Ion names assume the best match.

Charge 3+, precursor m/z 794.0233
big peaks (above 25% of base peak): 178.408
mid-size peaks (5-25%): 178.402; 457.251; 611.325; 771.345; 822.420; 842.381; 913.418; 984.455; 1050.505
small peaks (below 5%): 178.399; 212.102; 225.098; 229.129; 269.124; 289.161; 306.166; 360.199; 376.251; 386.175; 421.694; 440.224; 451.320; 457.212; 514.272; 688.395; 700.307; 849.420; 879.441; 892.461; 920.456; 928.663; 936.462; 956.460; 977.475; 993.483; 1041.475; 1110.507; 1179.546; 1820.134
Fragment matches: {"289.161": "y3 +GGR", "360.199": "y4 +A", "457.251": "y5 +P", "229.129": "y5++", "514.272": "y6 +G", "611.325": "y7 +P", "306.166": "y7++", "822.420": "y9 +PN", "879.441": "y10 +G", "440.224": "y10++", "936.462": "y11 +G", "993.483": "y12 +G", "1050.505": "y13 +G", "1179.546": "y14 +E", "700.307": "b6", "771.345": "b7 +A", "386.175": "b7++", "842.381": "b8 +A", "421.694": "b8++", "913.418": "b9 +A", "457.212": "b9++", "984.455": "b10 +A", "1041.475": "b11 +G", "849.420": "b9-CH4SO", "920.456": "b10-CH4SO", "977.475": "b11-CH4SO", "956.460": "a10", "212.102": "int. PN", "269.124": "int. GPN"}
Possible peptides:
1. (ac)-M(ox)DRPAAAAAAGC(cam)EGGGGPNPGPAGGR, 99%
PTMs: acetylation on the N-terminus, oxidation on M1 and carbamidomethylation on C12; Molecular formula: C94H150N34O35S2; Theoretical neutral mass: 2379.0444 Da; Share of listed intensity explained: 50%; Bonds covered: 17 of 25; From protein: Phosphatidylinositol-3-phosphate phosphatase MTMR1 (MTMR1, Q13613); Organism: Homo sapiens; Residues the ladder does not order: M1-A6, P18-N19, G24-R26

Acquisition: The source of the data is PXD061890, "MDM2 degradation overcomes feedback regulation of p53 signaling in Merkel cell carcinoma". Sample from Homo sapiens. The study tests whether degrading MDM2 (KTX-049, KT-253) activates p53 more potently than inhibiting it (DS-3032) in Merkel cell carcinoma. In this dataset, virus-positive MCC cell lines MKL-1 and WaGa were treated in triplicate with DMSO, KTX-049 or DS-3032 for 1 or 24 h. Their proteomes were profiled by TMT multiplexing, with each run being one fraction of a cell-line plex. Protein digestion was performed with trypsin. The instrument was Orbitrap Fusion Lumos, and the fragmentation method was HCD.